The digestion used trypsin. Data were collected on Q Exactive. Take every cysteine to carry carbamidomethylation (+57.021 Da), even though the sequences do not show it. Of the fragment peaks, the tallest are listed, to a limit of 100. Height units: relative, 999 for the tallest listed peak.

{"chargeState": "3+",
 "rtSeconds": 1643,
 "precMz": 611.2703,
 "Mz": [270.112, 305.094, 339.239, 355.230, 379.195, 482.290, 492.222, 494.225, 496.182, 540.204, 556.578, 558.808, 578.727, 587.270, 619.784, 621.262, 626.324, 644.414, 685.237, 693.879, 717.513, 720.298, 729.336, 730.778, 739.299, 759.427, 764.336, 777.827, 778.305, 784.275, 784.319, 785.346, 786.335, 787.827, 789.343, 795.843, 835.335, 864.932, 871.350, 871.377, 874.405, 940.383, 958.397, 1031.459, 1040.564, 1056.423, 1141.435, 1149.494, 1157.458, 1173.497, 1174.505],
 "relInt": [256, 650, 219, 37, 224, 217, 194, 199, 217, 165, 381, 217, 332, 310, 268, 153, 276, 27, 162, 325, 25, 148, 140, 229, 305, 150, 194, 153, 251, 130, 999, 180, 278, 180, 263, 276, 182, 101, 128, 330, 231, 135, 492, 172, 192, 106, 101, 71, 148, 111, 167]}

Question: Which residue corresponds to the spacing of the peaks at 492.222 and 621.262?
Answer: Spacing 129.040 -> glutamate (E), residue mass 129.043.

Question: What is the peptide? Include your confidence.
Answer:
1. AGLIGSCTNSSYEDMAR: 0.99

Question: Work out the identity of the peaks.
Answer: 492.222 (y4) | 621.262 (y5) | 784.319 (y6) | 871.350 (y7) | 958.397 (y8) | 1173.497 (y10) | 739.299 (y13^2) | 795.843 (y14^2) | 355.230 (b4) | 874.405 (b9) | 940.383 (y8-H2O) | 578.727 (y10-NH3^2) | 730.778 (y13-NH3^2) | 1031.459 (b11-NH3)

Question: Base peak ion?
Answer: The ion observed at m/z 784.319 is y6. It represents the last 6 residues (YEDMAR), charge 1+.

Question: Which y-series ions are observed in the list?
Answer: y4, y5, y6, y7, y8, y10, y13 and y14.